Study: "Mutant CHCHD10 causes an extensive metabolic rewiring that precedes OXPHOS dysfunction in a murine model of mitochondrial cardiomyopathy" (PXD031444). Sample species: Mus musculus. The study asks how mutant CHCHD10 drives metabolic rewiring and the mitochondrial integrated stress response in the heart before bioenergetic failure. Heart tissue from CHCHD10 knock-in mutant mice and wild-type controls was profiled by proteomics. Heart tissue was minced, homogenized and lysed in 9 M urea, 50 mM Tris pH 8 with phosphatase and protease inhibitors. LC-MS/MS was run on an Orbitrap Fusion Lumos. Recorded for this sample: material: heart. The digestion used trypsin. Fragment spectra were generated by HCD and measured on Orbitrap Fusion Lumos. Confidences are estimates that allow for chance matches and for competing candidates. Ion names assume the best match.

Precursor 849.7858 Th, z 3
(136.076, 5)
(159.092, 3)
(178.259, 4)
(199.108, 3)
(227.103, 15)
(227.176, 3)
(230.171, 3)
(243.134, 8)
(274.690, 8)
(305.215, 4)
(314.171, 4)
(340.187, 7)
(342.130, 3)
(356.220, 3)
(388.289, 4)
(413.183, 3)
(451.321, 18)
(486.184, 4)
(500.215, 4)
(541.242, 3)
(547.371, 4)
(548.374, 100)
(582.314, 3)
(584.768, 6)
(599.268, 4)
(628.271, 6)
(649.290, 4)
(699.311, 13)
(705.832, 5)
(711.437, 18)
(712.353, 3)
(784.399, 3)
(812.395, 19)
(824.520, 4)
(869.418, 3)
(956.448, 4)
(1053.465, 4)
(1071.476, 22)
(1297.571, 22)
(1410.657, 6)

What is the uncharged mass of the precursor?
From (m/z − 1.00728) × 3 we get 2546.336 Da.

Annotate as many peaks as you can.
451.321 is y1 +K[TMTpro], 548.374 is y2 +P, 274.690 is y2 2+, 711.437 is y3 +Y, 356.220 is y3 2+, 824.520 is y4 +L, 500.215 is b4, 628.271 is b5 +Q, 699.311 is b6 +A, 812.395 is b7 +I, 869.418 is b8 +G, 956.448 is b9 +S, 1071.476 is b10 +D, 1297.571 is b12 +PE, 1410.657 is b13 +L, 1053.465 is b10-H2O, 784.399 is a7, 199.108 is internal PE-CO, 227.103 is internal PE, 227.176 is internal LL, 243.134 is internal EL, 314.171 is internal LEA, 340.187 is internal PEL, 342.130 is internal DPE, 413.183 is internal PWE, 541.242 is internal PWEQ, 582.314 is internal PELLE, 136.076 is imm Y, 159.092 is imm W, 305.215 is whole tag

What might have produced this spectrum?
SPWEQAIGSDPELLEALYPK[TMTpro] (prob. 95%)

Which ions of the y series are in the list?
y1, y2, y3 and y4.

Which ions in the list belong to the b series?
b4, b5, b6, b7, b8, b9, b10, b12 and b13.

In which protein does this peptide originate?
Myozenin-2 (Myoz2, Q9JJW5), residues 150 to 169.